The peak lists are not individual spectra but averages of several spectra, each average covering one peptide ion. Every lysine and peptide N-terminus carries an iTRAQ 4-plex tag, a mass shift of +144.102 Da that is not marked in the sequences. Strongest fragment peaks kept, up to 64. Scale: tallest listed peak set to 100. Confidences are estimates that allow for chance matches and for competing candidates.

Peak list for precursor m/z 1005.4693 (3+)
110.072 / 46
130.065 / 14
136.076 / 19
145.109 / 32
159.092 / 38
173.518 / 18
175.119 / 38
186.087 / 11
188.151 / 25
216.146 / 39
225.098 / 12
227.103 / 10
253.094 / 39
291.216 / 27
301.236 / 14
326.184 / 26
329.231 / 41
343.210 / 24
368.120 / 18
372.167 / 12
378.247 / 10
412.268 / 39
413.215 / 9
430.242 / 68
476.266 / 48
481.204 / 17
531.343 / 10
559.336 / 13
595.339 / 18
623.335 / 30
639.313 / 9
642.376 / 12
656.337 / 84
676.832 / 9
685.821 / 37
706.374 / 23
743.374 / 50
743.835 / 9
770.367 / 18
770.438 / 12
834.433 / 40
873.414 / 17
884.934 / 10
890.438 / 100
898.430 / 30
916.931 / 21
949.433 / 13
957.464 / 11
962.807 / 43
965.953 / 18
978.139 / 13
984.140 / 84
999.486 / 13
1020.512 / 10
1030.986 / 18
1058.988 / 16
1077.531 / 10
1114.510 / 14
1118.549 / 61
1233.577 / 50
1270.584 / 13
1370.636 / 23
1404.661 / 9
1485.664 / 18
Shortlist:
1) ALM(ox)FM(ox)QWGQFIDHDLDFSPESPAR	almost certain, 99%
Peak assignments: 110.07 = immonium H, 145.11 = tag ion, 159.09 = immonium W, 175.12 = y1, 186.09 = internal GQ, 188.15 = a1, 216.15 = b1, 225.10 = internal DH-CO, 227.10 = internal PE, 253.09 = internal DH, 301.24 = a2, 326.18 = y3-NH3, 329.23 = b2, 343.21 = y3, 368.12 = internal DHD, 372.17 = internal QWG, 412.27 = b3-CH4SO, 413.22 = y4-NH3, 430.24 = y4, 476.27 = b3, 481.20 = internal IDHD, 559.34 = b4-CH4SO, 595.34 = a4, 623.34 = b4, 639.31 = y6-NH3, 656.34 = y6, 685.82 = y12++, 706.37 = b5-CH4SO, 743.37 = y7, 770.37 = b5, 834.43 = b6-CH4SO, 873.41 = y15++, 890.44 = y8, 898.43 = b6, 965.95 = y17++, 984.14 = precursor-CH4SO+++, 1020.51 = b7-CH4SO, 1058.99 = y18++, 1077.53 = b8-CH4SO, 1114.51 = y19-NH3++, 1118.55 = y10, 1233.58 = y11, 1370.64 = y12, 1485.66 = y13

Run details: The origin of the sample is Plasmodium falciparum. Ion dissociation was performed by HCD.